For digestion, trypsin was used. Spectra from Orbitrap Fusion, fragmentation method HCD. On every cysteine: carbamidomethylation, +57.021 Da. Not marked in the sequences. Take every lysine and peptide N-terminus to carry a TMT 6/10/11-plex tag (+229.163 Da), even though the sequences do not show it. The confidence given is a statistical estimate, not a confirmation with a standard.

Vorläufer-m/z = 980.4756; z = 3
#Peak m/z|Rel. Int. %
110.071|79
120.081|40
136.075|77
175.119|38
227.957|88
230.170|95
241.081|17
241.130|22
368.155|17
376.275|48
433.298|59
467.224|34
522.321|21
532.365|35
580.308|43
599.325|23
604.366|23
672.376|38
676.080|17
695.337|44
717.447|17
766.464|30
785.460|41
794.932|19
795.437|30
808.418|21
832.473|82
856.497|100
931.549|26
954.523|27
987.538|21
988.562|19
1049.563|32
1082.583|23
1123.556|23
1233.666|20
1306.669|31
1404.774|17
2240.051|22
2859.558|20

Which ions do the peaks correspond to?
- 175.119: y1
- 467.224: y3
- 580.308: y4
- 695.337: y5
- 808.418: y6
- 1049.563: y8
- 1306.669: y10
- 672.376: b4
- 785.460: b5
- 856.497: b6
- 987.538: b7
- 136.075: imm(Y)
- 230.170: cleaved tag

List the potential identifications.
LAEELAMSEEDDAQEQLIDIYER [very high]

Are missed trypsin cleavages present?
No, none.

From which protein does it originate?
ATP-binding cassette sub-family F member 2 (Dmel\CG9281, Q9VXR5), residues 163 to 185.